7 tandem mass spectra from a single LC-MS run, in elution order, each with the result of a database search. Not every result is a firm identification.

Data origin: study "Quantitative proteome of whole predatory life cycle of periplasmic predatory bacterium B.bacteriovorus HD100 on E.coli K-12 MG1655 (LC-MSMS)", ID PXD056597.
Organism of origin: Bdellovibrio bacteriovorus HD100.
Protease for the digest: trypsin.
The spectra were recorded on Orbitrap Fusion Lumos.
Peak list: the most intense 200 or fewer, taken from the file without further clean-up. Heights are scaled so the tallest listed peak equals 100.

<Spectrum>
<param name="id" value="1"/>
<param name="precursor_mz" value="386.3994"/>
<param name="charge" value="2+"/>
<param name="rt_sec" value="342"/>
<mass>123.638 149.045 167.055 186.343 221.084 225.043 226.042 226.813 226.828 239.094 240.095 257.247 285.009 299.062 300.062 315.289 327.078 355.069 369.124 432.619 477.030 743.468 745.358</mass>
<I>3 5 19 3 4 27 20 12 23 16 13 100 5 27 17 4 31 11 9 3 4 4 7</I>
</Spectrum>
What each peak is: no ion series assigned
Proposed peptide: no confident match
Precursor neutral mass: 770.784 Da

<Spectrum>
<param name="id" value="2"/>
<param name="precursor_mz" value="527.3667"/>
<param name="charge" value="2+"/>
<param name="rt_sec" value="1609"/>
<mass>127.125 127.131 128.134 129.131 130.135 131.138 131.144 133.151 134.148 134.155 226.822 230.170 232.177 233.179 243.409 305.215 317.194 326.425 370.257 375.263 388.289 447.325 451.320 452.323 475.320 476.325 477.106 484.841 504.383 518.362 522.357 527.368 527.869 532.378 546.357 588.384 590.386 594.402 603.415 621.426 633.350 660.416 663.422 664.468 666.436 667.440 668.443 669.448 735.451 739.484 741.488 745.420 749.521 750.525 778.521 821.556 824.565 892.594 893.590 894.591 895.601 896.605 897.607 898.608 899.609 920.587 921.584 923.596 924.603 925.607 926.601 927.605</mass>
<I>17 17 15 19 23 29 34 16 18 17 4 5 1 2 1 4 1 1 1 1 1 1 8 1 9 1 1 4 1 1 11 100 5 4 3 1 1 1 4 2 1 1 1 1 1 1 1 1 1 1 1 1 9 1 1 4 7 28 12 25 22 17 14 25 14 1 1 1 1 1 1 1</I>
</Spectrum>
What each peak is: no ion series assigned
Proposed peptide: no peptide assigned
Precursor neutral mass: 1052.719 Da

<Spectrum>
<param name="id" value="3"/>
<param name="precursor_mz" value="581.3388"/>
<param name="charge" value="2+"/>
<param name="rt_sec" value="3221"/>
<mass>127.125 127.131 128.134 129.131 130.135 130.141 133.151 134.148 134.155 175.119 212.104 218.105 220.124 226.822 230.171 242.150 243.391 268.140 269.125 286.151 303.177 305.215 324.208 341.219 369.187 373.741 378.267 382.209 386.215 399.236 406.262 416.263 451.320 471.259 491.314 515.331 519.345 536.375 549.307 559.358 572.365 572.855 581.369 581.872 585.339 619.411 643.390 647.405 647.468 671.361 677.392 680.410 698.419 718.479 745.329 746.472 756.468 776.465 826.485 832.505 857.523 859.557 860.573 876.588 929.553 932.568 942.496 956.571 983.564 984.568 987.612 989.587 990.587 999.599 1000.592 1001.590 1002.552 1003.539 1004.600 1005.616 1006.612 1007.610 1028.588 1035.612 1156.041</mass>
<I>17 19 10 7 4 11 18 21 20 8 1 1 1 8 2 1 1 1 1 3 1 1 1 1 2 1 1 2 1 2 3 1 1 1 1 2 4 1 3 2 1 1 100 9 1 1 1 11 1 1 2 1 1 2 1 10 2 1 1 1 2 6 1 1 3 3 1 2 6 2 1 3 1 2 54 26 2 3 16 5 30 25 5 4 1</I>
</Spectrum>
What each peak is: no ion series assigned
Proposed peptide: none found
Precursor neutral mass: 1160.663 Da
Part of the spectrum fits: [+304.2071]-TIQVLQR, 2+, precursor 581.37. Ions: 175.119: y1; 303.177: y2; 416.263: y3; 515.331: y4; 519.345: b2; 643.390: y5; 647.405: b3; 746.472: b4; 756.468: y6; 859.557: b5; 987.612: b6

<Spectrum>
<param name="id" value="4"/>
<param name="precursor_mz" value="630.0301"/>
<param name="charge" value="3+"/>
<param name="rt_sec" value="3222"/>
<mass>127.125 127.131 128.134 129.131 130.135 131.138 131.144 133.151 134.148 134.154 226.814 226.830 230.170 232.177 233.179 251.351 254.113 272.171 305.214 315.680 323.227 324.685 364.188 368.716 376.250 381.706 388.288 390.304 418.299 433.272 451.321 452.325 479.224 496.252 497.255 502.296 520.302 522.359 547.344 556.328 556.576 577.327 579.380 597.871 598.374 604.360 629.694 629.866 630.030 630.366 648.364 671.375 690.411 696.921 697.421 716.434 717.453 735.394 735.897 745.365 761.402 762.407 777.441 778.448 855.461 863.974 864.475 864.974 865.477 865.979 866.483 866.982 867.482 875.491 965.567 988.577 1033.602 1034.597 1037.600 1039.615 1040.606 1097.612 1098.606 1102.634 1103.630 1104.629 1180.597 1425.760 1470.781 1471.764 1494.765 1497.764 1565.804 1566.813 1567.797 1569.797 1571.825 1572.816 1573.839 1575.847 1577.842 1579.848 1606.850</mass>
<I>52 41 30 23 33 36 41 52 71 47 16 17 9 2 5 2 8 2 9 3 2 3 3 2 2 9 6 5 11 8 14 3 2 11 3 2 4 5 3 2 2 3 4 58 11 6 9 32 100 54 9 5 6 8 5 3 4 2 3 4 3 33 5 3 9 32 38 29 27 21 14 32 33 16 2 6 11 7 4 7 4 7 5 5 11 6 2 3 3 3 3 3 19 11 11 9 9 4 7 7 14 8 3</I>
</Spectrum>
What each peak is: 127.125: reporter ion; 127.131: reporter ion; 128.134: reporter ion; 129.131: reporter ion; 130.135: reporter ion; 131.138: reporter ion; 131.144: reporter ion; 133.151: reporter ion; 134.148: reporter ion; 134.154: reporter ion; 305.214: cleaved tag; 390.304: a1; 418.299: b1; 479.224: y4-NH3; 496.252: y4; 497.255: y4 M+1; 520.302: y6-H2O^2; 547.344: b2; 604.360: b3; 630.030: prec^3; 630.366: prec^3 M+1; 671.375: y9^2; 696.921: b7^2; 697.421: b7^2 M+1; 717.453: b4; 735.897: y10^2; 1470.781: y10
Proposed peptide: [+304.2071]-LEGINK[+304.2071]EYGTR, probability 65%
Precursor neutral mass: 1887.068 Da

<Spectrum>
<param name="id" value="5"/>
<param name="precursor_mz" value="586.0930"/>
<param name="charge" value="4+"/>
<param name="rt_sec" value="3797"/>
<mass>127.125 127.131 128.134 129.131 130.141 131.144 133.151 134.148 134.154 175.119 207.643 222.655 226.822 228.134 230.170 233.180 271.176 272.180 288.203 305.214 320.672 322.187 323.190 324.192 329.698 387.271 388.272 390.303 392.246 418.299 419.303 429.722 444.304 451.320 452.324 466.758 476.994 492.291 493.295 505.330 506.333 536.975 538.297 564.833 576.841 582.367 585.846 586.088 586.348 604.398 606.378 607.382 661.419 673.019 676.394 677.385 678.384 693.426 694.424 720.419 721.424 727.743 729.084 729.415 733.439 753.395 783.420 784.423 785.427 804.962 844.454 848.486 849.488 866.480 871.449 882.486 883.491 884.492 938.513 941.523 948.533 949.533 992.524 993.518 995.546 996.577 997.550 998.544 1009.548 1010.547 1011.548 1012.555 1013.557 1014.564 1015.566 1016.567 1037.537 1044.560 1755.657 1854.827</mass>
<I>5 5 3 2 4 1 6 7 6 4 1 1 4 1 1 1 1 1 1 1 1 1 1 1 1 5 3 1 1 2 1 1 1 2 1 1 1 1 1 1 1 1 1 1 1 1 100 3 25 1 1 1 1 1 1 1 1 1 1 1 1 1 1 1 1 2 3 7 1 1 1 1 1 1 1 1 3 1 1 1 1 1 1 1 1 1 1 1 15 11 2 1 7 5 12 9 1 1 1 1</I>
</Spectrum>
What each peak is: 127.125: reporter ion; 127.131: reporter ion; 128.134: reporter ion; 129.131: reporter ion; 130.141: reporter ion; 131.144: reporter ion; 133.151: reporter ion; 134.148: reporter ion; 134.154: reporter ion; 175.119: y1; 222.655: y3^2; 305.214: cleaved tag; 392.246: b1; 444.304: y3; 505.330: b2; 506.333: b2 M+1; 536.975: y11^3; 586.088: prec^4; 604.398: b3; 733.439: b4; 804.962: y11^2; 949.533: b12^2; 997.550: b13-NH3^2
Proposed peptide: [+304.2071]-SIVEANFK[+304.2071]VEGDLRR, probability 80%
Precursor neutral mass: 2340.343 Da

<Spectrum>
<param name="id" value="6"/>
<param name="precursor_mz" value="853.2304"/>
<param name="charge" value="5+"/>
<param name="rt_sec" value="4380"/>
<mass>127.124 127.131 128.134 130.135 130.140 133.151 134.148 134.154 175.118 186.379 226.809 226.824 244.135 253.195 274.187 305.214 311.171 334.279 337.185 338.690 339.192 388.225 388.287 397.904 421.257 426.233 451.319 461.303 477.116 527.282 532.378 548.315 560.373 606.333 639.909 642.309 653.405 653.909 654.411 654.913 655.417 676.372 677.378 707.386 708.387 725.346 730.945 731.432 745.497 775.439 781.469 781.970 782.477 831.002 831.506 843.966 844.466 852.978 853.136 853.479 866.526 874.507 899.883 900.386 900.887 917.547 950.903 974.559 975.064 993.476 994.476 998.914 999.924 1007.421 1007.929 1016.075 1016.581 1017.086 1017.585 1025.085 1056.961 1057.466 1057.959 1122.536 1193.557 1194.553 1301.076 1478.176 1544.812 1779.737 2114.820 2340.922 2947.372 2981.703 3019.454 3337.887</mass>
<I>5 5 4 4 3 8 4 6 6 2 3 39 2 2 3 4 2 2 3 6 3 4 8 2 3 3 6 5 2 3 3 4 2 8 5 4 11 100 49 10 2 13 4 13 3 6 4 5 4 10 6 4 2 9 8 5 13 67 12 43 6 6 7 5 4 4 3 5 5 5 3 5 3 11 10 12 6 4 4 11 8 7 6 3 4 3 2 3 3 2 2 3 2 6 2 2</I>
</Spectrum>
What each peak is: no ion series assigned
Proposed peptide: not identified
Precursor neutral mass: 4261.116 Da

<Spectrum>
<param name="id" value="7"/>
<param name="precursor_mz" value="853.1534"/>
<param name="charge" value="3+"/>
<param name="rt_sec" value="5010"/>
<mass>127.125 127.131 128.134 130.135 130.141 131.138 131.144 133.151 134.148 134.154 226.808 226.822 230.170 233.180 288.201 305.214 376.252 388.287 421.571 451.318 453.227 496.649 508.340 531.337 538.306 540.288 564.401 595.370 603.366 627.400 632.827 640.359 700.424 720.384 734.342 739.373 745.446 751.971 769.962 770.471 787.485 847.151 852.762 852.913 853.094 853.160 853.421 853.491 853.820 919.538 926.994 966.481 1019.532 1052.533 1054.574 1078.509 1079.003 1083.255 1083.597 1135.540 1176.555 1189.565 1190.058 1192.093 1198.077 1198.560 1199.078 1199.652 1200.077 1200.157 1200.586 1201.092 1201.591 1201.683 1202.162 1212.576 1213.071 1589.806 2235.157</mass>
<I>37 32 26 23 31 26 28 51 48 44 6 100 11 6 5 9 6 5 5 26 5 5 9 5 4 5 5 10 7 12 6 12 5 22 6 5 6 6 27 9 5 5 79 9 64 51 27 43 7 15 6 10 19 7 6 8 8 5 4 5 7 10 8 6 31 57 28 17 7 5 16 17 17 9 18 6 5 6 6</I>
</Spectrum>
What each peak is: 127.125: reporter ion; 127.131: reporter ion; 128.134: reporter ion; 130.135: reporter ion; 130.141: reporter ion; 131.138: reporter ion; 131.144: reporter ion; 133.151: reporter ion; 134.148: reporter ion; 134.154: reporter ion; 305.214: cleaved tag; 376.252: b1; 451.318: y1; 564.401: y2; 627.400: y8^2; 720.384: b4; 769.962: y11^2; 847.151: prec-H2O^3; 919.538: y14^2; 1019.532: b7
Proposed peptide: [+304.2071]-ATQDLADIGDRYSGLLLK[+304.2071], probability 90%
PTMs: a TMTpro tag on the N-terminus and a TMTpro tag on K18; Intensity explained: 36%; Precursor neutral mass: 2556.438 Da